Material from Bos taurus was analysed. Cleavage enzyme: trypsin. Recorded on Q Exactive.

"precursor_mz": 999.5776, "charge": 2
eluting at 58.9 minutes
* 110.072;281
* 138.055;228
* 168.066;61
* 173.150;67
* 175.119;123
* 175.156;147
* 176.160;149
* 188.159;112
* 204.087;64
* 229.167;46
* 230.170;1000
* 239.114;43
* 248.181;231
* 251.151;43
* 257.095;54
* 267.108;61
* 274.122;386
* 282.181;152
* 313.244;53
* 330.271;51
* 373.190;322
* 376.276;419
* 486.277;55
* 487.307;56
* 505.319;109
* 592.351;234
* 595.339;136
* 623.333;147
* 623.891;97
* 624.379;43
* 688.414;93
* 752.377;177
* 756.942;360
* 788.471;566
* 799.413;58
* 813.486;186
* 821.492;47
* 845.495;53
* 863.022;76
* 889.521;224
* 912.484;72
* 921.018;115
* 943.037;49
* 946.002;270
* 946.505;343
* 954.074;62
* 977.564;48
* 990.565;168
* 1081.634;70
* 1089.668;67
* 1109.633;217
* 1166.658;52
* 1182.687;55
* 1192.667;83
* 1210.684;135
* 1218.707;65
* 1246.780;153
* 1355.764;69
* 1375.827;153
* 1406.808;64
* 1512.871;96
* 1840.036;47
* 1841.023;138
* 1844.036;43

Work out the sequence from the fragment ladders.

Precursor (2+) at m/z 999.5776: neutral mass 1997.141 Da.

y ions, from the C-terminus, starting at water plus a proton (19.018):
y1 376.276: +357.258 = K(+229.16)
y2 505.319: +129.043 = E
y3 592.351: +87.032 = S
y5 788.471: +196.120 = a gap that may be P + V (this step gives no order)
y6 889.521: +101.050 = T
y7 1246.780: +357.259 = K(+229.16)
y8 1375.827: +129.047 = E
y9 1512.871: +137.044 = H
MH+ exceeds the last y ion by 485.28, corresponding to an open gap

b ions read from the N-terminal end; the starting point is a proton (1.007):
b2 274.122: +273.115 = a gap that may be C(+57.02) + L/I, or S + W (this step gives no order)
b3 373.190: +99.068 = V
b4 486.277: +113.087 = L/I
b5 623.333: +137.056 = H
b6 752.377: +129.044 = E
b7 1109.633: +357.256 = K(+229.16)
b8 1210.684: +101.051 = T
b10 1406.808: +196.124 = a gap that may be P + V (this step gives no order)
End of the b ladder to MH+ - H2O: 573.33 = an open gap

Reading, N- to C-terminus: [273.115]VLHEK(tmt)T[196.124]SEK(tmt) (unresolved stretches are given as masses). L is written for L/I.

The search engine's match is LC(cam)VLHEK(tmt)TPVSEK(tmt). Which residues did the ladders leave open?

273.115 Da is LC(cam), whose residues add up to 273.115.
196.124 Da is PV, whose residues add up to 196.121.
The peptide's calculated mass is 1997.139 Da.

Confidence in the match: very strong, 99%
Assigned peaks: 110.07 (imm. H); 230.17 (intact tag); 239.11 (HE-CO internal); 251.15 (LH internal); 267.11 (HE internal); 274.12 (b2); 373.19 (b3); 376.28 (y1); 486.28 (b4); 487.31 (y2-H2O); 505.32 (y2); 592.35 (y3); 595.34 (a5); 623.33 (b5); 623.89 (y7^2+); 688.41 (y8^2+); 752.38 (b6); 756.94 (y9^2+); 788.47 (y5); 813.49 (y10^2+); 863.02 (y11^2+); 889.52 (y6); 943.04 (y12^2+); 990.57 (precursor-H2O^2+); 1081.63 (a7); 1109.63 (b7); 1182.69 (a8); 1192.67 (b8-H2O); 1210.68 (b8); 1246.78 (y7); 1375.83 (y8); 1406.81 (b10); 1512.87 (y9)